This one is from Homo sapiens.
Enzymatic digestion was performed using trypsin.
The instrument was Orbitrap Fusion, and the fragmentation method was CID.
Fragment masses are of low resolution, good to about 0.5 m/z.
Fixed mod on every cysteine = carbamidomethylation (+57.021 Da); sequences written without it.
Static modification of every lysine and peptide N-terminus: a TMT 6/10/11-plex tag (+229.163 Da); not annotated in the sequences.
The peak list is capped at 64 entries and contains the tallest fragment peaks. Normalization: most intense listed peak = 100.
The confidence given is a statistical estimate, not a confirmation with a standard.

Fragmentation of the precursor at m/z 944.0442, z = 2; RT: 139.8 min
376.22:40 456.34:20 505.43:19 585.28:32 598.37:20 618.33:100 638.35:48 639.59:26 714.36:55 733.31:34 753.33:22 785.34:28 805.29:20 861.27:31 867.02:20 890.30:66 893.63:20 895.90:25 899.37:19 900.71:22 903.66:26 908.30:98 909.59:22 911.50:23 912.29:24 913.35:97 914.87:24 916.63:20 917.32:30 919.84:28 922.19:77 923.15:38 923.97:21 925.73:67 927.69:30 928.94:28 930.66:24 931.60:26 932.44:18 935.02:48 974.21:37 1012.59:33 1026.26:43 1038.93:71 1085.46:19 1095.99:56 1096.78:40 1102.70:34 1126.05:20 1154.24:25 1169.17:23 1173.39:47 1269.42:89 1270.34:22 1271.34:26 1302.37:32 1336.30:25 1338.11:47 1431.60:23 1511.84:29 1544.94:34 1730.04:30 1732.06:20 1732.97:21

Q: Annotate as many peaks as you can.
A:
376.22 y1 +K
505.43 y2 +E
618.33 y3 +L
733.31 y4 +D
861.27 y5 +Q
974.21 y6 +L
1102.70 y7 +Q
1173.39 y8 +A
1302.37 y9 +E
1431.60 y10 +E
1544.94 y11 +L
456.34 b2 +LL
585.28 b3 +E
714.36 b4 +E
785.34 b5 +A
913.35 b6 +Q
1026.26 b7 +L
1269.42 b9 +QD
1511.84 b11 +LE
1085.46 y7-NH3
935.02 parent-H2O++
1270.34 b9 M+1

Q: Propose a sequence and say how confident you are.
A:
  LLEEAQLQDLEK (secure, 99%)

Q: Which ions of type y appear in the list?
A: y1, y2, y3, y4, y5, y6, y7, y8, y9, y10 and y11.

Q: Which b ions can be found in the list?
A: b2, b3, b4, b5, b6, b7, b9 and b11.